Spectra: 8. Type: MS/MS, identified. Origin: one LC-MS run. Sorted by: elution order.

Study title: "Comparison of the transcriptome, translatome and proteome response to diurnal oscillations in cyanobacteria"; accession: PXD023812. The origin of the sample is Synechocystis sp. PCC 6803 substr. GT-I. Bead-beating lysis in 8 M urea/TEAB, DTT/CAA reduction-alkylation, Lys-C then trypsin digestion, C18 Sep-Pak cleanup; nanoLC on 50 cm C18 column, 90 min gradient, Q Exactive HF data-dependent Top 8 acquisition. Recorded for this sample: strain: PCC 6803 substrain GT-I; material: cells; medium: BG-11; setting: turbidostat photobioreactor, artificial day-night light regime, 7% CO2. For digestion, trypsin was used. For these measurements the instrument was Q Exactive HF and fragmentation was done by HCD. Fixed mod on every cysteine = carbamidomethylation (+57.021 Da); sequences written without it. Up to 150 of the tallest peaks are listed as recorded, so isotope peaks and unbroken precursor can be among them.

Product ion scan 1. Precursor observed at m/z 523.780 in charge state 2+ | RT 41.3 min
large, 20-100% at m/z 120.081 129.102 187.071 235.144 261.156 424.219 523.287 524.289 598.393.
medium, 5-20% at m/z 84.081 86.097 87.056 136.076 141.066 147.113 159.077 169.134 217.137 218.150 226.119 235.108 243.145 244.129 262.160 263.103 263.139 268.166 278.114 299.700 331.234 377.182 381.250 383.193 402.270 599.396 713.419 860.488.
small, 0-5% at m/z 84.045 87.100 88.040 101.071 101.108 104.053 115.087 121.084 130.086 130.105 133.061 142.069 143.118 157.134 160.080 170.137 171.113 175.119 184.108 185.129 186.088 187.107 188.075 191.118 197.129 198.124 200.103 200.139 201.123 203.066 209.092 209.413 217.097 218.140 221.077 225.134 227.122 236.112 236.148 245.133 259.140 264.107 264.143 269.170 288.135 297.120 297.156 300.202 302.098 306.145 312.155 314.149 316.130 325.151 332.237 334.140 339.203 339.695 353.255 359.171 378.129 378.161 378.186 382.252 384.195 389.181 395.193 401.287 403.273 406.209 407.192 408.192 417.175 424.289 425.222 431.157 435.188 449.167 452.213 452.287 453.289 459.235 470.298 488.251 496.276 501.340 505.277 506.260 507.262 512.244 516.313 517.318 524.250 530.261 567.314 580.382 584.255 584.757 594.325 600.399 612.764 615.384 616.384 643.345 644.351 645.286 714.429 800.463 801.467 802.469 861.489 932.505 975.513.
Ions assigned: 147.113 (y1 +K) | 218.150 (y2 +A) | 331.234 (y3 +I) | 402.270 (y4 +A) | 501.340 (y5 +V) | 598.393 (y6 +P) | 299.700 (y6^2) | 713.419 (y7 +D) | 860.488 (y8 +F) | 975.513 (y9 +D) | 187.071 (b2 +AD) | 334.140 (b3 +F) | 449.167 (b4 +D) | 645.286 (b6 +PV) | 129.102 (y1-H2O) | 130.086 (y1-NH3) | 200.139 (y2-H2O) | 201.123 (y2-NH3) | 316.130 (b3-H2O) | 431.157 (b4-H2O) | 159.077 (a2) | 306.145 (a3) | 268.166 (int(PVA)) | 312.155 (int(DPV)) | 378.129 (int(DFD)) | 381.250 (int(PVAI)) | 383.193 (int(DPVA)) | 452.287 (int(PVAIA)) | 84.081 (imm K-NH3) | 86.097 (imm L/I) | 88.040 (imm D) | 101.108 (imm K) | 120.081 (imm F) | 87.100 (imm L/I isotope) | 121.084 (imm F isotope) | 130.105 (y1-H2O isotope) | 160.080 (a2 isotope) | 188.075 (b2 isotope) | 269.170 (int(PVA) isotope) | 300.202 (y6^2 isotope) | 332.237 (y3 isotope) | 382.252 (int(PVAI) isotope) | 384.195 (int(DPVA) isotope) | 403.273 (y4 isotope) | 453.289 (int(PVAIA) isotope) | 599.396 (y6 isotope) | 600.399 (y6 2nd isotope) | 714.429 (y7 isotope) | 861.489 (y8 isotope)
Candidate sequences: {"ADFDPVAIAK": "near certain"}
Chemical formula: C48H75N11O15
Measured neutral mass: 1045.545 Da

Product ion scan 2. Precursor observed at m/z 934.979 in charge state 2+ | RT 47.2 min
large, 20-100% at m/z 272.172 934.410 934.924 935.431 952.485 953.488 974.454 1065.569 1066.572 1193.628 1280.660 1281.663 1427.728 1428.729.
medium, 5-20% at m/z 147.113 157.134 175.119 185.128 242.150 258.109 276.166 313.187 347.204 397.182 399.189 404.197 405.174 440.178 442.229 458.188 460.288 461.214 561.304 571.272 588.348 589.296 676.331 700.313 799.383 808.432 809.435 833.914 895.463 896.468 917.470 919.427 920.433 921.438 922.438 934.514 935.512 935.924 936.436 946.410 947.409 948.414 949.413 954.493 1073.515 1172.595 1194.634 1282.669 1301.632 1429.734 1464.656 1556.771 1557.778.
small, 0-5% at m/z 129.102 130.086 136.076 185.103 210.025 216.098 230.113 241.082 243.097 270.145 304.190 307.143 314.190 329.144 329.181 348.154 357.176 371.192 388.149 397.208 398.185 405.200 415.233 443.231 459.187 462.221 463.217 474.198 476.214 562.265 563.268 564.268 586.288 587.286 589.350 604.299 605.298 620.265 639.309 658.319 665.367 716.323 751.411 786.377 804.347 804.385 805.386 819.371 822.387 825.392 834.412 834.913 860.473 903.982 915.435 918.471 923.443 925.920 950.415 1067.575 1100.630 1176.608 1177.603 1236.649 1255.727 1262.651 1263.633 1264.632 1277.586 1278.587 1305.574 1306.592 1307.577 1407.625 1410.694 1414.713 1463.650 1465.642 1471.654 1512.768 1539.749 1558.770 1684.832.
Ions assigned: 175.119 (y1 +R) | 276.166 (y2 +T) | 347.204 (y3 +A) | 460.288 (y4 +L) | 588.348 (y5 +Q) | 751.411 (y6 +Y) | 808.432 (y7 +G) | 895.463 (y8 +S) | 952.485 (y9 +G) | 1065.569 (y10 +L) | 1193.628 (y11 +Q) | 1280.660 (y12 +S) | 1427.728 (y13 +F) | 1556.771 (y14 +E) | 1684.832 (y15 +Q) | 185.128 (b2 +AL) | 313.187 (b3 +Q) | 442.229 (b4 +E) | 589.296 (b5 +F) | 676.331 (b6 +S) | 804.385 (b7 +Q) | 917.470 (b8 +L) | 1176.608 (y11-NH3) | 1262.651 (y12-H2O) | 1263.633 (y12-NH3) | 1410.694 (y13-NH3) | 1539.749 (y14-NH3) | 833.914 (y15-H2O^2) | 658.319 (b6-H2O) | 786.377 (b7-H2O) | 157.134 (a2) | 561.304 (a5) | 216.098 (int(SQ)) | 230.113 (int(QE-CO)) | 242.150 (int(LQ)) | 258.109 (int(QE)) | 329.181 (int(SQL)) | 371.192 (int(LQE)) | 405.174 (int(QEF)) | 136.076 (imm Y) | 314.190 (b3 isotope) | 443.231 (b4 isotope) | 589.350 (y5 isotope) | 805.386 (b7 isotope) | 809.435 (y7 isotope) | 834.412 (y15-H2O^2 isotope) | 834.913 (y15-H2O^2 2nd isotope) | 896.468 (y8 isotope) | 918.471 (b8 isotope) | 953.488 (y9 isotope) | 954.493 (y9 2nd isotope) | 1066.572 (y10 isotope) | 1067.575 (y10 2nd isotope) | 1177.603 (y11-NH3 isotope) | 1194.634 (y11 isotope) | 1264.632 (y12-NH3 isotope) | 1281.663 (y12 isotope) | 1282.669 (y12 2nd isotope) | 1428.729 (y13 isotope) | 1429.734 (y13 2nd isotope) | 1557.778 (y14 isotope) | 1558.770 (y14 2nd isotope)
Candidate sequences: {"ALQEFSQLGSGYQLATR": "near certain"}
Chemical formula: C82H129N23O27
Measured neutral mass: 1867.943 Da

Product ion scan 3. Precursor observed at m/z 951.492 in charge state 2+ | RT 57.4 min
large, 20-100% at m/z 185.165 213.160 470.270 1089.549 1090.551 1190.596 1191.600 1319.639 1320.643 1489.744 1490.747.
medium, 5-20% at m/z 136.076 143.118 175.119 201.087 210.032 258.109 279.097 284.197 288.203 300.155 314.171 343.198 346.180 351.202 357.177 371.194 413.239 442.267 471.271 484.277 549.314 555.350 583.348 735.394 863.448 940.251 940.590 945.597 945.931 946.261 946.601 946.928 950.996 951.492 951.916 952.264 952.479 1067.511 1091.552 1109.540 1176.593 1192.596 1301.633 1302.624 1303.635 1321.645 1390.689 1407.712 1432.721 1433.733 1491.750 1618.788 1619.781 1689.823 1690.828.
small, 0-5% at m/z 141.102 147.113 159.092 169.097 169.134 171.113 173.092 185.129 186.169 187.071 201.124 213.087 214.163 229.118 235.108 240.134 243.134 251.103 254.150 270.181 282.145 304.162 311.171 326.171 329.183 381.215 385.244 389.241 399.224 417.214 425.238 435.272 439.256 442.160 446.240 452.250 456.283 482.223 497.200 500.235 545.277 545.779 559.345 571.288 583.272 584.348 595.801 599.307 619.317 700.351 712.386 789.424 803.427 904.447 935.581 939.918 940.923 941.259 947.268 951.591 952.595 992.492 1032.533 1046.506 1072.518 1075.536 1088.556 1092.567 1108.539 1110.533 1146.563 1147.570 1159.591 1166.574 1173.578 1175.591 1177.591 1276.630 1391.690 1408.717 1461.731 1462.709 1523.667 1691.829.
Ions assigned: 175.119 (y1 +R) | 288.203 (y2 +L) | 435.272 (y3 +F) | 549.314 (y4 +N) | 735.394 (y5 +W) | 863.448 (y6 +Q) | 992.492 (y7 +E) | 1089.549 (y8 +P) | 545.277 (y8^2) | 1190.596 (y9 +T) | 595.801 (y9^2) | 1319.639 (y10 +E) | 1432.721 (y11 +I) | 1489.744 (y12 +G) | 1618.788 (y13 +E) | 1689.823 (y14 +A) | 213.160 (b2 +VI) | 284.197 (b3 +A) | 413.239 (b4 +E) | 583.348 (b6 +GI) | 712.386 (b7 +E) | 1072.518 (y8-NH3) | 1173.578 (y9-NH3) | 1301.633 (y10-H2O) | 452.250 (b5-H2O) | 185.165 (a2) | 385.244 (a4) | 555.350 (a6) | 951.492 (p^2) | 143.118 (int(GI-CO)) | 171.113 (int(GI)) | 173.092 (int(AE-CO)) | 185.129 (int(IA)) | 187.071 (int(EG)) | 201.087 (int(AE)) | 243.134 (int(IE)) | 258.109 (int(EQ)) | 282.145 (int(EGI-H2O)) | 300.155 (int(EGI)) | 314.171 (int(IAE)) | 371.194 (int(IAEG)) | 159.092 (imm W) | 186.169 (a2 isotope) | 214.163 (b2 isotope) | 545.779 (y8^2 isotope) | 584.348 (b6 isotope) | 1090.551 (y8 isotope) | 1091.552 (y8 2nd isotope) | 1191.600 (y9 isotope) | 1192.596 (y9 2nd isotope) | 1320.643 (y10 isotope) | 1321.645 (y10 2nd isotope) | 1433.733 (y11 isotope) | 1490.747 (y12 isotope) | 1491.750 (y12 2nd isotope) | 1619.781 (y13 isotope) | 1690.828 (y14 isotope) | 1691.829 (y14 2nd isotope)
Candidate sequences: {"VIAEGIETPEQWNFLR": "near certain"}
Chemical formula: C87H132N22O26
Measured neutral mass: 1900.969 Da

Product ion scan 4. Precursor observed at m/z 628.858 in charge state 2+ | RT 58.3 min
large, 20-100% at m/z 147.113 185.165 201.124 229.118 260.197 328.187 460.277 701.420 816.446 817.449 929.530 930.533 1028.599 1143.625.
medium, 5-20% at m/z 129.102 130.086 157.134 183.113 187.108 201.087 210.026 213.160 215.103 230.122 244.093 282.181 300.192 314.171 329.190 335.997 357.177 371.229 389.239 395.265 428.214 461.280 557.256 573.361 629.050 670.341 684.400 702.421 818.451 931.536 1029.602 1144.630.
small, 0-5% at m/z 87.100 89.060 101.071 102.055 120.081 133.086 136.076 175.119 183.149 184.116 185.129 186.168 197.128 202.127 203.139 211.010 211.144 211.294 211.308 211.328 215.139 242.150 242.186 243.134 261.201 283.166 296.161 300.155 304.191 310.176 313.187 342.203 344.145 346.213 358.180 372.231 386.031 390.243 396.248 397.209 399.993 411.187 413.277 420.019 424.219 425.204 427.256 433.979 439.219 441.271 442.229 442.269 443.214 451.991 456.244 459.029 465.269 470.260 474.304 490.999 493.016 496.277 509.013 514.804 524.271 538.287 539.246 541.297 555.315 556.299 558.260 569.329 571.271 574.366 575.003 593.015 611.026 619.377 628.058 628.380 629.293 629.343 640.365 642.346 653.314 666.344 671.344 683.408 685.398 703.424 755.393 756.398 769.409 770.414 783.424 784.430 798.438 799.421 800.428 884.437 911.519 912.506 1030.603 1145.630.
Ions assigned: 147.113 (y1 +K) | 260.197 (y2 +I) | 389.239 (y3 +E) | 460.277 (y4 +A) | 573.361 (y5 +L) | 701.420 (y6 +Q) | 816.446 (y7 +D) | 929.530 (y8 +L) | 465.269 (y8^2) | 1028.599 (y9 +V) | 514.804 (y9^2) | 1143.625 (y10 +D) | 229.118 (b2 +LD) | 328.187 (b3 +V) | 441.271 (b4 +L) | 556.299 (b5 +D) | 129.102 (y1-H2O) | 130.086 (y1-NH3) | 242.186 (y2-H2O) | 371.229 (y3-H2O) | 442.269 (y4-H2O) | 683.408 (y6-H2O) | 798.438 (y7-H2O) | 799.421 (y7-NH3) | 911.519 (y8-H2O) | 912.506 (y8-NH3) | 310.176 (b3-H2O) | 538.287 (b5-H2O) | 666.344 (b6-H2O) | 201.124 (a2) | 300.192 (a3) | 413.277 (a4) | 157.134 (int(LA-CO)) | 185.129 (int(LA)) | 185.165 (int(VL-CO)) | 187.108 (int(DV-CO)) | 201.087 (int(AE)) | 213.160 (int(VL)) | 215.103 (int(DV)) | 215.139 (int(EI-CO)) | 242.150 (int(QL)) | 243.134 (int(EI)) | 244.093 (int(DQ)) | 296.161 (int(LAE-H2O)) | 313.187 (int(QLA)) | 314.171 (int(LAE)) | 357.177 (int(LDQ)) | 427.256 (int(LAEI)) | 428.214 (int(DQLA)) | 442.229 (int(QLAE)) | 443.214 (int(DVLD)) | 456.244 (int(VLDQ)) | 470.260 (int(LDQL)) | 101.071 (imm Q) | 102.055 (imm E) | 186.168 (int(VL-CO) isotope) | 202.127 (a2 isotope) | 230.122 (b2 isotope) | 261.201 (y2 isotope) | 329.190 (b3 isotope) | 358.180 (int(LDQ) isotope) | 372.231 (y3-H2O isotope) | 390.243 (y3 isotope) | 461.280 (y4 isotope) | 574.366 (y5 isotope) | 702.421 (y6 isotope) | 703.424 (y6 2nd isotope) | 800.428 (y7-NH3 isotope) | 817.449 (y7 isotope) | 818.451 (y7 2nd isotope) | 930.533 (y8 isotope) | 931.536 (y8 2nd isotope) | 1029.602 (y9 isotope) | 1030.603 (y9 2nd isotope) | 1144.630 (y10 isotope) | 1145.630 (y10 2nd isotope)
Candidate sequences: {"LDVLDQLAEIK": "near certain"}
Chemical formula: C56H97N13O19
Measured neutral mass: 1255.701 Da

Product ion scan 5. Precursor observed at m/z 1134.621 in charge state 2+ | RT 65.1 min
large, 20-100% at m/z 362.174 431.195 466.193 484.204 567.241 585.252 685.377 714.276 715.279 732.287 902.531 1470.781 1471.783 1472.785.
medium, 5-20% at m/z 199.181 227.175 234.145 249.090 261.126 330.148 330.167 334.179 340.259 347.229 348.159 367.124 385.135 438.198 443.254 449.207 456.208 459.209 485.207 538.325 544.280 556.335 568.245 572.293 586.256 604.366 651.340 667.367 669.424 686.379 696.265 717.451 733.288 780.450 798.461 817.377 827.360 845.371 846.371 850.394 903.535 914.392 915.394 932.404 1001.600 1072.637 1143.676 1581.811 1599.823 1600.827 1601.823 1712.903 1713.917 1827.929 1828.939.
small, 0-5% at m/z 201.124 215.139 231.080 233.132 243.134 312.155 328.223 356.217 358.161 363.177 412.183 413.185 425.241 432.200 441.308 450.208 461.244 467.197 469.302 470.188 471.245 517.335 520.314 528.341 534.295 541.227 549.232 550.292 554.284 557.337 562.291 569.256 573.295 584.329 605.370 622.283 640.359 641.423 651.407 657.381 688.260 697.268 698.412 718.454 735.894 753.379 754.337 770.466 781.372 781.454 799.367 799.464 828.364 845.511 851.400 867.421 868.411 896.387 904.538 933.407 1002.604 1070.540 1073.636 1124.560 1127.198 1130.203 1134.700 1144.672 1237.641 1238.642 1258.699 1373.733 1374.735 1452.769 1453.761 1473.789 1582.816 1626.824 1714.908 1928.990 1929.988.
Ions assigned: 234.145 (y2 +SK) | 347.229 (y3 +I) | 517.335 (y5 +GL) | 604.366 (y6 +S) | 717.451 (y7 +I) | 845.511 (y8 +Q) | 902.531 (y9 +G) | 1001.600 (y10 +V) | 1072.637 (y11 +A) | 1143.676 (y12 +A) | 1258.699 (y13 +D) | 1373.733 (y14 +D) | 1470.781 (y15 +P) | 735.894 (y15^2) | 1599.823 (y16 +E) | 1712.903 (y17 +L) | 1827.929 (y18 +D) | 1928.990 (y19 +T) | 227.175 (b2 +IL) | 340.259 (b3 +L) | 441.308 (b4 +T) | 556.335 (b5 +D) | 669.424 (b6 +L) | 798.461 (b7 +E) | 1452.769 (y15-H2O) | 1453.761 (y15-NH3) | 1581.811 (y16-H2O) | 538.325 (b5-H2O) | 651.407 (b6-H2O) | 780.450 (b7-H2O) | 199.181 (a2) | 528.341 (a5) | 641.423 (a6) | 770.466 (a7) | 312.155 (int(LTD-H2O)) | 328.223 (int(LLT)) | 330.167 (int(LTD)) | 358.161 (int(DLE)) | 443.254 (int(LLTD)) | 459.209 (int(TDLE)) | 470.188 (int(PDDAA)) | 569.256 (int(PDDAAV)) | 557.337 (b5 isotope) | 605.370 (y6 isotope) | 718.454 (y7 isotope) | 781.454 (b7-H2O isotope) | 799.464 (b7 isotope) | 903.535 (y9 isotope) | 904.538 (y9 2nd isotope) | 1002.604 (y10 isotope) | 1073.636 (y11 isotope) | 1144.672 (y12 isotope) | 1374.735 (y14 isotope) | 1471.783 (y15 isotope) | 1472.785 (y15 2nd isotope) | 1473.789 (y15 3rd isotope) | 1582.816 (y16-H2O isotope) | 1600.827 (y16 isotope) | 1601.823 (y16 2nd isotope) | 1713.917 (y17 isotope) | 1714.908 (y17 2nd isotope) | 1828.939 (y18 isotope) | 1929.988 (y19 isotope)
Candidate sequences: {"ILLTDLEPDDAAVGQISGLISK": "near certain"}
Chemical formula: C100H170N24O35
Measured neutral mass: 2267.227 Da

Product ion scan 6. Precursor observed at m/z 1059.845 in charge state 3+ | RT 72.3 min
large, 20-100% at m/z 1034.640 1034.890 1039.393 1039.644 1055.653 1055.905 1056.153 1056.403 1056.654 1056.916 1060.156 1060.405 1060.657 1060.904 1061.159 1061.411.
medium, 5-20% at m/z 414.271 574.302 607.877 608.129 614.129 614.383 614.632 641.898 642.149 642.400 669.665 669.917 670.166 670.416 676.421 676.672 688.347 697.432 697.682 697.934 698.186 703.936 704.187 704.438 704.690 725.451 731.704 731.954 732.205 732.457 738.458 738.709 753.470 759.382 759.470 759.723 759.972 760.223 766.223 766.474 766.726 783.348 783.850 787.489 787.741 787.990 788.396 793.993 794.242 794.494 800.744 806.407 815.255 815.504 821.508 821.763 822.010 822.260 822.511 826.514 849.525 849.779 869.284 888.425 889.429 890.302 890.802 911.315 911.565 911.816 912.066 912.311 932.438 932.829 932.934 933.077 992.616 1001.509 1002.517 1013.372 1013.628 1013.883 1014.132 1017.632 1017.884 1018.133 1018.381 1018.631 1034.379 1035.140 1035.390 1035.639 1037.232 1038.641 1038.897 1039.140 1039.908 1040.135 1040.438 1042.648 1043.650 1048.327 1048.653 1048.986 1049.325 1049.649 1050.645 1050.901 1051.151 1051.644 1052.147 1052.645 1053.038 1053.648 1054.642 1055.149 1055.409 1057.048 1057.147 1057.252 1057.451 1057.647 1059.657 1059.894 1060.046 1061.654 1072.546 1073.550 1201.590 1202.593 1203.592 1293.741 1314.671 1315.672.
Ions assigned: 414.271 (y4) | 574.302 (y5 +C) | 688.347 (y6 +N) | 759.382 (y7 +A) | 888.425 (y8 +E) | 1001.509 (y9 +L) | 1072.546 (y10 +A) | 1201.590 (y11 +E) | 1314.671 (y12 +I) | 806.407 (b8) | 788.396 (b8-H2O) | 889.429 (y8 isotope) | 1002.517 (y9 isotope) | 1073.550 (y10 isotope) | 1202.593 (y11 isotope) | 1203.592 (y11 2nd isotope) | 1315.672 (y12 isotope)
Candidate sequences: {"FTSGQATIDCEAANVGQLIEALEANCPGIK": "very likely"}
Chemical formula: C134H217N37O48S2
Measured neutral mass: 3176.513 Da

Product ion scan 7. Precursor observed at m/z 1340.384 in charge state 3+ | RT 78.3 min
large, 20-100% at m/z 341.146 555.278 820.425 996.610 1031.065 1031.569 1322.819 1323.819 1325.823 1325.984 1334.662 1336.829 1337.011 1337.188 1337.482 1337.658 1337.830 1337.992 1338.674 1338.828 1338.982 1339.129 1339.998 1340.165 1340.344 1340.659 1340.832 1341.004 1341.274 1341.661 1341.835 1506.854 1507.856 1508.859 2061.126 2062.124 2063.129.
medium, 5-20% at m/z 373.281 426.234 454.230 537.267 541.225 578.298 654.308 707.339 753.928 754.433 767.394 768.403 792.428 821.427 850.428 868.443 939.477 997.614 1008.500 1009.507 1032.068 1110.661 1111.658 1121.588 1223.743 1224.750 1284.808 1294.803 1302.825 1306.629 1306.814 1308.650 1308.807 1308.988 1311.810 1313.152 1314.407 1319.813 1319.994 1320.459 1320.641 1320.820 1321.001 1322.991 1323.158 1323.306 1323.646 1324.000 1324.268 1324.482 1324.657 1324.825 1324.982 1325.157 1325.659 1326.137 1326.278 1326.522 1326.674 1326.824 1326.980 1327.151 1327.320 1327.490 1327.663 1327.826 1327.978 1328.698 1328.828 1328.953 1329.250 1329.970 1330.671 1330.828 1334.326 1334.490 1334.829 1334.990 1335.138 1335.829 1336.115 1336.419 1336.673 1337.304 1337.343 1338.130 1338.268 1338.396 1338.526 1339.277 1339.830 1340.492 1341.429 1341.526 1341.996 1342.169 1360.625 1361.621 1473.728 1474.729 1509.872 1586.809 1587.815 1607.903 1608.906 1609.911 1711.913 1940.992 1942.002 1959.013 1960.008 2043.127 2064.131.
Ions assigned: 373.281 (y3 +LLK) | 996.610 (y9) | 1110.661 (y10 +N) | 1223.743 (y11 +L) | 1506.854 (y14 +PAD) | 753.928 (y14^2) | 1607.903 (y15 +T) | 2061.126 (y19) | 1031.065 (y19^2) | 578.298 (b5) | 707.339 (b6 +E) | 820.425 (b7 +I) | 1473.728 (b13) | 1586.809 (b14 +I) | 1959.013 (b18) | 2043.127 (y19-H2O) | 1940.992 (b18-H2O) | 792.428 (a7) | 341.146 (int(PQD)) | 426.234 (int(SIPQ)) | 454.230 (int(IPQD)) | 541.225 (int(PQGEE)) | 555.278 (int(PQDLT)) | 654.308 (int(PQGEEI)) | 754.433 (y14^2 isotope) | 821.427 (b7 isotope) | 997.614 (y9 isotope) | 1031.569 (y19^2 isotope) | 1032.068 (y19^2 2nd isotope) | 1111.658 (y10 isotope) | 1224.750 (y11 isotope) | 1474.729 (b13 isotope) | 1507.856 (y14 isotope) | 1508.859 (y14 2nd isotope) | 1509.872 (y14 3rd isotope) | 1587.815 (b14 isotope) | 1608.906 (y15 isotope) | 1609.911 (y15 2nd isotope) | 1942.002 (b18-H2O isotope) | 1960.008 (b18 isotope) | 2062.124 (y19 isotope) | 2063.129 (y19 2nd isotope) | 2064.131 (y19 3rd isotope)
Candidate sequences: {"FGPYIEIPQGEEIITASIPQDLTPADLNPEQVAVLLK": "very likely"}
Chemical formula: C184H292N42O58
Measured neutral mass: 4018.130 Da

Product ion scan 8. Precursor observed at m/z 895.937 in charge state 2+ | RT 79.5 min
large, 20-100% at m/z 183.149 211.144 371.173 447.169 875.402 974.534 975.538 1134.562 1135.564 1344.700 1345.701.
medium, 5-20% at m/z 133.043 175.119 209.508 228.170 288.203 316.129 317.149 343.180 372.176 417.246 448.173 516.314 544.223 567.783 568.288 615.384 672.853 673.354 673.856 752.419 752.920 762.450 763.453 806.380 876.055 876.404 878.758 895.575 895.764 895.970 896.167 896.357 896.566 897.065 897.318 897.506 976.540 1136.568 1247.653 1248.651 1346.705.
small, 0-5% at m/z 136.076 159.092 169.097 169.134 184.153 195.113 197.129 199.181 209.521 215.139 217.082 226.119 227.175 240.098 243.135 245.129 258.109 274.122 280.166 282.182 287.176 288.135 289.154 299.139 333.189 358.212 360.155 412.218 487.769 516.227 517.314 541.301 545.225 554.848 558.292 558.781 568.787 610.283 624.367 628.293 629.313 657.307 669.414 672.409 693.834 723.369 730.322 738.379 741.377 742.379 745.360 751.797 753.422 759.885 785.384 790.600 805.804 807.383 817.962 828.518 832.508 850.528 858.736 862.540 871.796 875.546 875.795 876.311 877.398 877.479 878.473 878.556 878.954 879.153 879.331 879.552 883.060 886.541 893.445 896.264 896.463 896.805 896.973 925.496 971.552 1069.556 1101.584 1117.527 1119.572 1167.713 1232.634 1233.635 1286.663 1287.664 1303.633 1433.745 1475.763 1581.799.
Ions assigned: 175.119 (y1 +R) | 288.203 (y2 +L) | 417.246 (y3 +E) | 516.314 (y4 +V) | 615.384 (y5 +V) | 762.450 (y6 +F) | 877.479 (y7 +D) | 974.534 (y8 +P) | 487.769 (y8^2) | 1134.562 (y9 +C) | 567.783 (y9^2) | 1247.653 (y10 +L) | 1344.700 (y11 +P) | 672.853 (y11^2) | 738.379 (y12^2 +M) | 316.129 (b3 +(pyro)-QGF) | 447.169 (b4 +M) | 544.223 (b5 +P) | 657.307 (b6 +L) | 1117.527 (y9-NH3) | 558.781 (y9-H2O^2) | 288.135 (a3) | 516.227 (a5) | 629.313 (a6) | 183.149 (int(PL-CO)) | 211.144 (int(PL)) | 215.139 (int(EL-CO)) | 243.135 (int(EL)) | 274.122 (int(LC)) | 360.155 (int(PDF)) | 371.173 (int(PLC)) | 558.292 (int(PDFVV)) | 730.322 (int(PLCPDF)) | 133.043 (imm C(cam)) | 184.153 (int(PL-CO) isotope) | 372.176 (int(PLC) isotope) | 448.173 (b4 isotope) | 517.314 (y4 isotope) | 545.225 (b5 isotope) | 568.288 (y9^2 isotope) | 568.787 (y9^2 2nd isotope) | 673.354 (y11^2 isotope) | 673.856 (y11^2 2nd isotope) | 763.453 (y6 isotope) | 975.538 (y8 isotope) | 976.540 (y8 2nd isotope) | 1135.564 (y9 isotope) | 1136.568 (y9 2nd isotope) | 1248.651 (y10 isotope) | 1345.701 (y11 isotope) | 1346.705 (y11 2nd isotope)
Candidate sequences: {"(pyro)-QGFMPLCPDFVVELR": "near certain"}
Chemical formula: C82H123N19O22S2
Measured neutral mass: 1789.859 Da